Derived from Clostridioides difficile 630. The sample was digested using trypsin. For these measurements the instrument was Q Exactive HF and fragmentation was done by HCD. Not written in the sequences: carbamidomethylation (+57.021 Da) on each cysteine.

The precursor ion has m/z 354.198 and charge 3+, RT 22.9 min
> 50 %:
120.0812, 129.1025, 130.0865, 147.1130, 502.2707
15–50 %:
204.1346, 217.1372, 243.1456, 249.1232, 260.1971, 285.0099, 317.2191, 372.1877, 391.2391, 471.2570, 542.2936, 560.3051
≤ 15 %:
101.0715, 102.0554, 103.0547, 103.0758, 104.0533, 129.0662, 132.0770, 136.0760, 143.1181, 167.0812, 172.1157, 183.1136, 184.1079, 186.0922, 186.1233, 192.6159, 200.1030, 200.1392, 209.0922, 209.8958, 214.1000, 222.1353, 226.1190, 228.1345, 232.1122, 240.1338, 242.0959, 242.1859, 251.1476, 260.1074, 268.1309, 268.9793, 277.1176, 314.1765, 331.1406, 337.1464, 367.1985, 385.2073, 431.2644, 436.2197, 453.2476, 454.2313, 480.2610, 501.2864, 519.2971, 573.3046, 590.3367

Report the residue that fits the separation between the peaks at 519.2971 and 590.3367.
With a residue mass of 71.0371, alanine (A) matches the gap of 71.0396.

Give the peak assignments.
147.1130: y1+ +K; 260.1971: y2+ +I; 391.2391: y3+ +M; 519.2971: y4+ +Q; 590.3367: y5+ +A; 243.1456: b2+ +NK; 372.1877: b3+ +E; 471.2570: b4+ +V; 542.2936: b5+ +A; 129.1025: y1-H2O+; 130.0865: y1-NH3+; 242.1859: y2-H2O+; 501.2864: y4-H2O+; 502.2707: y4-NH3+; 573.3046: y5-NH3+; 226.1190: b2-NH3+; 453.2476: b4-H2O+; 454.2313: b4-NH3+; 101.0715: immonium Q; 102.0554: immonium E; 104.0533: immonium M

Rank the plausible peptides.
- NKEVAQMIK | 99%